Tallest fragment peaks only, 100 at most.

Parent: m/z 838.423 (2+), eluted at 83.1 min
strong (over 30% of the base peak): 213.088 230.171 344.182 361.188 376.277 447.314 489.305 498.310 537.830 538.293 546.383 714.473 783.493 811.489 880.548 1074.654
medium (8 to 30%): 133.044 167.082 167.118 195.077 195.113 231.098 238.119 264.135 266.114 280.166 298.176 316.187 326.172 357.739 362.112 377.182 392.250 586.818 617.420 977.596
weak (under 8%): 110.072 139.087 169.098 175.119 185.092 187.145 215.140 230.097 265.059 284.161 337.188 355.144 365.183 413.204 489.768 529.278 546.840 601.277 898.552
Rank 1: (ac)-STIC(cam)PPPS(ph)PAVAK(tmt) [almost certain]
Chemical formula: C68[13C]4H120N16[15N]O24PS
Calculated monoisotopic mass: 1674.8255 Da
Explained intensity: 73%
Protein: Guanine nucleotide exchange factor C9orf72 homolog (C9orf72, Q6DFW0)
Species: Mus musculus
Neutral mass: 1674.831 Da
Order taken from the database: S1-T2, P7-S8
Ions assigned:
mz,ion
133.044,imm C(cam)
167.118,internal-PP-CO
169.098,internal-PA
187.145,internal-TI-CO
195.113,internal-PP
213.088,b2-H2O
215.140,internal-TI
230.171,cleaved tag
231.098,b2
265.059,internal-PS(ph)
316.187,a3
326.172,b3-H2O
344.182,b3
355.144,internal-C(cam)PP
362.112,internal-PPS(ph)
376.277,y1
392.250,y6-H3PO4²⁺
447.314,y2
489.305,y8-H3PO4²⁺
489.768,y7²⁺
537.830,y9-H3PO4²⁺
538.293,y8²⁺
546.383,y3
586.818,y9²⁺
617.420,y4
714.473,y5
783.493,y6-H3PO4
880.548,y7-H3PO4
977.596,y8-H3PO4
1074.654,y9-H3PO4

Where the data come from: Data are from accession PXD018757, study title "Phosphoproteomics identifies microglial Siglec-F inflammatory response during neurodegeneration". Species: Mus musculus. Conditions of this sample: method: TMT labelled, phosphopeptide enrichment, LC-MS/MS. The sample was digested using trypsin. Tandem mass spectra were obtained by HCD.